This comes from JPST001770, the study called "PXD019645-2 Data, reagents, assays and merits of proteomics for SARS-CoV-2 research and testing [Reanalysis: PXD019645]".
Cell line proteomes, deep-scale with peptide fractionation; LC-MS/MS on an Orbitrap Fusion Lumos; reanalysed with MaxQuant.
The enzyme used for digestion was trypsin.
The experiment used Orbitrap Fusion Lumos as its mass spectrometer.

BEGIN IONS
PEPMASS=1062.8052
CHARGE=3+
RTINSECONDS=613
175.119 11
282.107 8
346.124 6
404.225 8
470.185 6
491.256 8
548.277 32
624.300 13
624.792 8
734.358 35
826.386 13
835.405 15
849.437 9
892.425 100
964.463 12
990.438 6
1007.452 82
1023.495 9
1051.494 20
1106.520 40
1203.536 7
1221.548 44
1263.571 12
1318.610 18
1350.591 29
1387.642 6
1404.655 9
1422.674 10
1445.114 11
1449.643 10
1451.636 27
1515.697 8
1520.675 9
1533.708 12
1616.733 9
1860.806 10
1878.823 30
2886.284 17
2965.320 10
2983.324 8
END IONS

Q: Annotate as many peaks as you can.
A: 175.12 y1; 404.23 y4; 491.26 y5; 548.28 y6; 734.36 y7; 835.41 y8; 892.43 y9; 1007.45 y10; 1106.52 y11; 1221.55 y12; 1350.59 y13; 1451.64 y14; 826.39 b7; 1051.49 b9; 1263.57 b11; 1449.64 b13; 1520.68 b14; 1203.54 y12-H2O; 282.11 b3-H2O; 1023.50 a9; 346.12 TED internal; 470.19 PDGEA internal

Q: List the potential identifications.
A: DSPPSWRPQPDGEASQTEDVDGTWGSSAAR [very strong, 99%]

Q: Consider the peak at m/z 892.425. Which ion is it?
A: m/z 892.425 represents y9, namely the last 9 residues (GTWGSSAAR), charge 1+.

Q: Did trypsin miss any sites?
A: Missed cleavages: none.

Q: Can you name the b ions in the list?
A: b7, b9, b11, b13 and b14.